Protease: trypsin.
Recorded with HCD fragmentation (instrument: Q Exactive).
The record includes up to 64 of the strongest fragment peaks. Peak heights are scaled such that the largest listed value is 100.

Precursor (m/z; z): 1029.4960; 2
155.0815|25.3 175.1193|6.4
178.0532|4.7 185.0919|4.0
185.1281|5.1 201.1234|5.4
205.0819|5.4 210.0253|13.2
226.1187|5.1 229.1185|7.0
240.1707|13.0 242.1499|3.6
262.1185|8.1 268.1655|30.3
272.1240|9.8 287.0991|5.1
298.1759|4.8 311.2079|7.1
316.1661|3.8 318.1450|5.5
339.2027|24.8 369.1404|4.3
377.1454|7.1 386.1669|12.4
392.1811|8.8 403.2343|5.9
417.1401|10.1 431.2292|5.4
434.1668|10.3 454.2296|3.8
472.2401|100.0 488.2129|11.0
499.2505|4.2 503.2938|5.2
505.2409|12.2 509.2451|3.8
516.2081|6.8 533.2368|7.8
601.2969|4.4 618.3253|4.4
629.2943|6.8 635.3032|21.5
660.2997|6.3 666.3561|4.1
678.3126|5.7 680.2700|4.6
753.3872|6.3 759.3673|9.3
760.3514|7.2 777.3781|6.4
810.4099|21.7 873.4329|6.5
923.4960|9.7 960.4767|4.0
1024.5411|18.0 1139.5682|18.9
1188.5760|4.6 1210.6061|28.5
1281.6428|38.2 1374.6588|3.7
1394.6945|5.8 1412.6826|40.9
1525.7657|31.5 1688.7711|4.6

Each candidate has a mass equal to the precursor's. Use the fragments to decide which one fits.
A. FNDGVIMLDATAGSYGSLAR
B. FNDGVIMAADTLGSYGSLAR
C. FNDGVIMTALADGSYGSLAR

(B)
The b and y ions that match come to 12 for A, 16 for B and 12 for C.

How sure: 90%
Fragment ions: 175.1193 is y1, 503.2938 is y5, 666.3561 is y6, 753.3872 is y7, 810.4099 is y8, 923.4960 is y9, 1024.5411 is y10, 1139.5682 is y11, 1210.6061 is y12, 1281.6428 is y13, 1412.6826 is y14, 1525.7657 is y15, 262.1185 is b2, 377.1454 is b3, 434.1668 is b4, 533.2368 is b5, 417.1401 is b4-NH3, 516.2081 is b5-NH3, 629.2943 is b6-NH3, 505.2409 is a5, 272.1240 is int. DGV, 287.0991 is int. NDG, 316.1661 is int. IMA, 386.1669 is int. NDGV